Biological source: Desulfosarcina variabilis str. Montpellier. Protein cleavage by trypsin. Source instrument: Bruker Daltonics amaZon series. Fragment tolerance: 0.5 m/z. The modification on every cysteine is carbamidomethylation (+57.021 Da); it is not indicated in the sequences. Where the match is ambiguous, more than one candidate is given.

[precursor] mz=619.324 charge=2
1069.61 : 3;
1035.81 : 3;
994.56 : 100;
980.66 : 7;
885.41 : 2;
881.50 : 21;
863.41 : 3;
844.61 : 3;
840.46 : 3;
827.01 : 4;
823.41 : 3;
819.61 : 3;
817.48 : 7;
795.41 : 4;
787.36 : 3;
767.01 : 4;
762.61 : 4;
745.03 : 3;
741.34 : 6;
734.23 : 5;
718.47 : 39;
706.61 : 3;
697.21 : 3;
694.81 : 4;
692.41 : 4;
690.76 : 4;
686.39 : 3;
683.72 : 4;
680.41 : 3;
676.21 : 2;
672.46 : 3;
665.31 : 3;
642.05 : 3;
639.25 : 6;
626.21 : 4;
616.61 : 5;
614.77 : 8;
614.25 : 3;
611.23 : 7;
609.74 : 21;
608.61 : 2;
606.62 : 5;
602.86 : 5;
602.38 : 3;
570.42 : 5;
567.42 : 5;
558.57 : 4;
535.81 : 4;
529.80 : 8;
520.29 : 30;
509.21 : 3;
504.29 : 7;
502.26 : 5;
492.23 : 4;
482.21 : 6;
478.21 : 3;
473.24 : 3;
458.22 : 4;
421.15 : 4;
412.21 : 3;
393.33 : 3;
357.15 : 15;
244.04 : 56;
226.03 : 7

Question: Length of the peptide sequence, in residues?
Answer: The peptide is 11 residues long.

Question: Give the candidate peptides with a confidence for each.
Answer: {"GAEYVVDFIPK": "almost certain"}

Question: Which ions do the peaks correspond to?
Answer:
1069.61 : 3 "?";
1035.81 : 3 "?";
994.56 : 100 "b9";
980.66 : 7 "y8";
885.41 : 2 "?";
881.50 : 21 "b8";
863.41 : 3 "b8-H2O";
844.61 : 3 "?";
840.46 : 3 "?";
827.01 : 4 "?";
823.41 : 3 "?";
819.61 : 3 "?";
817.48 : 7 "y7";
795.41 : 4 "?";
787.36 : 3 "?";
767.01 : 4 "?";
762.61 : 4 "?";
745.03 : 3 "?";
741.34 : 6 "?";
734.23 : 5 "b7";
718.47 : 39 "y6";
706.61 : 3 "?";
697.21 : 3 "?";
694.81 : 4 "?";
692.41 : 4 "?";
690.76 : 4 "?";
686.39 : 3 "?";
683.72 : 4 "?";
680.41 : 3 "?";
676.21 : 2 "?";
672.46 : 3 "?";
665.31 : 3 "?";
642.05 : 3 "?";
639.25 : 6 "?";
626.21 : 4 "?";
616.61 : 5 "?";
614.77 : 8 "?";
614.25 : 3 "?";
611.23 : 7 "?";
609.74 : 21 "?";
608.61 : 2 "?";
606.62 : 5 "?";
602.86 : 5 "?";
602.38 : 3 "?";
570.42 : 5 "?";
567.42 : 5 "?";
558.57 : 4 "?";
535.81 : 4 "?";
529.80 : 8 "?";
520.29 : 30 "b5";
509.21 : 3 "?";
504.29 : 7 "y4";
502.26 : 5 "b5-H2O";
492.23 : 4 "?";
482.21 : 6 "?";
478.21 : 3 "?";
473.24 : 3 "?";
458.22 : 4 "?";
421.15 : 4 "b4";
412.21 : 3 "?";
393.33 : 3 "?";
357.15 : 15 "y3";
244.04 : 56 "y2";
226.03 : 7 "?"